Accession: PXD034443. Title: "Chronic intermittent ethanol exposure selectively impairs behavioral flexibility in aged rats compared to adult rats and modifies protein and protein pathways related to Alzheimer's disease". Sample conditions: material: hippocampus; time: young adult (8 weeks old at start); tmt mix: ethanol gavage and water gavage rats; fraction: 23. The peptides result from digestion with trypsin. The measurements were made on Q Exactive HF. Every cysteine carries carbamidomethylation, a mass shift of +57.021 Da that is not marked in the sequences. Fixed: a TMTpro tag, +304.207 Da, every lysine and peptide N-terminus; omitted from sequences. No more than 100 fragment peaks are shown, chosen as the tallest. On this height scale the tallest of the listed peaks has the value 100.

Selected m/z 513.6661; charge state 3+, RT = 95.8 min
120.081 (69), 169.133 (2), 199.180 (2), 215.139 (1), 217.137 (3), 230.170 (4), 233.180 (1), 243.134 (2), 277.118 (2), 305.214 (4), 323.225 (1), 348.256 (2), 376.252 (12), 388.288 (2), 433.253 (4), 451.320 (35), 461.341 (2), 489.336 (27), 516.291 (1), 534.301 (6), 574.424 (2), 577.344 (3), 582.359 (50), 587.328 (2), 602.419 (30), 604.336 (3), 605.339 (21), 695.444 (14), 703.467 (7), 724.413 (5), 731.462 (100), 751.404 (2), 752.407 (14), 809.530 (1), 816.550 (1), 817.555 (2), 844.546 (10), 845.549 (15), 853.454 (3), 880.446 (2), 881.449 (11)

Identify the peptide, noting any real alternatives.
ALLEIIMK
Probability: 0.99
Next best: none

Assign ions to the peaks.
internal-LE-CO 215.139; internal-LE 243.134; tag ion 305.214; a1 348.256; b1 376.252; y1 451.320; a2 461.341; b2 489.336; a3 574.424; y2 582.359; b3 602.419; y3 695.444; a4 703.467; b4 731.462; a5 816.550; b5 844.546

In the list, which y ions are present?
y1, y2 and y3.

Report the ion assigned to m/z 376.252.
Assignment for m/z 376.252: b1, i.e. the first residue (A), charge 1+.